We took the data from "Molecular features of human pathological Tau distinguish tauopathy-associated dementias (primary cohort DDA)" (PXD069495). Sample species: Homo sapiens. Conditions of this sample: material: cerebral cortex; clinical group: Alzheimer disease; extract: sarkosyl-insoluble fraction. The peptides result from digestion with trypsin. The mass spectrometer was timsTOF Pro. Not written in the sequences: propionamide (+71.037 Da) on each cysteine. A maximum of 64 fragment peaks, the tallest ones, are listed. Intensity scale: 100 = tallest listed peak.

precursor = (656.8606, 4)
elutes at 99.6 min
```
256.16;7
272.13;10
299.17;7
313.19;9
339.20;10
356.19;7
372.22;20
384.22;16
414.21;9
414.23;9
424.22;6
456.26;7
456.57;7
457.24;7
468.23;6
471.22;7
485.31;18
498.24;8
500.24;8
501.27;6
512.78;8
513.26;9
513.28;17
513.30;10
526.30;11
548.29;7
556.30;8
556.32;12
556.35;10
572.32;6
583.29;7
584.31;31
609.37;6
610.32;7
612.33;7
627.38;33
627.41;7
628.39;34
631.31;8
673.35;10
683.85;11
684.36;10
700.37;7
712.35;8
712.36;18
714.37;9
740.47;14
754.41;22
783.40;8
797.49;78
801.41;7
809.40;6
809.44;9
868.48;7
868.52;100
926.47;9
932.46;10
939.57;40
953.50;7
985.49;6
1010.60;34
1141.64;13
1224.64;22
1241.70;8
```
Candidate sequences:
1) AAEAVAAAVGTGATTAAVMAAAGIAAIGPAK, 90%
Mods: none
Formula: C113H194N32O37S
Share of listed intensity explained: 54%
From protein: Microtubule-associated protein 1B (MAP1B, P46821)
Location: 791-821
Organism: Homo sapiens
Order taken from the database: A1-E3, A4-A6, A8-V9, G10-V18, G28-K31
Ions assigned:
372.22: y4+
485.31: y5+
556.35: y6+
627.38: y7+
740.47: y8+
797.49: y9+
868.52: y10+
939.57: y11+
1010.60: y12+
1141.64: y13+
272.13: b3+
513.26: b6+
584.31: b7+
754.41: b9+
424.22: b5-H2O+
1224.64: b15-H2O+
299.17: internal AAVG
313.19: internal AVAA
339.20: internal AIGP